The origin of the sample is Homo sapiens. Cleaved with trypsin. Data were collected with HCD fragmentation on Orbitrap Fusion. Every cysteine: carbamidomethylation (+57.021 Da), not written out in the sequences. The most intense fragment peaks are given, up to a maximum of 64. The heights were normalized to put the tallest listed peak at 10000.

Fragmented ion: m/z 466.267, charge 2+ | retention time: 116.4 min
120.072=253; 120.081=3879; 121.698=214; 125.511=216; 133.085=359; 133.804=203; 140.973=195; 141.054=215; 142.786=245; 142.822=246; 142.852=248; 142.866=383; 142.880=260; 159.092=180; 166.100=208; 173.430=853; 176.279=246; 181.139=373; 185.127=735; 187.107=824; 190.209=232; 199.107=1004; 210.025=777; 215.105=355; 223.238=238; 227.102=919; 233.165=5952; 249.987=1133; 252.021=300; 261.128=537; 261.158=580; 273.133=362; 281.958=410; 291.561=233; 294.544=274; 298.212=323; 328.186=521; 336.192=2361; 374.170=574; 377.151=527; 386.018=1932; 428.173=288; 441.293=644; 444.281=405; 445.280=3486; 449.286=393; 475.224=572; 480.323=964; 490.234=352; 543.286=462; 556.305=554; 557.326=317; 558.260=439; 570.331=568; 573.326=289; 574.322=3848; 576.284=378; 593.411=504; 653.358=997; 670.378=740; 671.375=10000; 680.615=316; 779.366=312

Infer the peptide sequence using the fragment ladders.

The precursor sits at m/z 466.267 with charge 2+, so the neutral mass is 930.519 Da.

In the y series, reading runs from the C-terminus and begins at water plus a proton (19.018):
y1 185.127: +166.109 = R(+10.01)
y2 298.212: +113.085 = L/I
y3 445.280: +147.068 = F
y4 574.322: +129.042 = E
y5 671.375: +97.053 = P
End of the y ladder to MH+: 260.15 = a gap (could be F + L/I, in either order)

So far the sequence reads (260.15 Da)PEFLR(+10), with masses in place of the unread parts. Any L could be I.

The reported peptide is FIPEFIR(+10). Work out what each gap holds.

FI weighs 260.152, for the gap of 260.15.
Its calculated mass is 930.520 Da, and the precursor gives 930.519.

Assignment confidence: high, 98%
Interpreted peaks:
  120.081 immonium F
  185.127 y1
  199.107 int(PE-CO)
  227.102 int(PE)
  233.165 a2
  261.158 b2
  298.212 y2
  336.192 y5++
  374.170 int(PEF)
  445.280 y3
  574.322 y4
  671.375 y5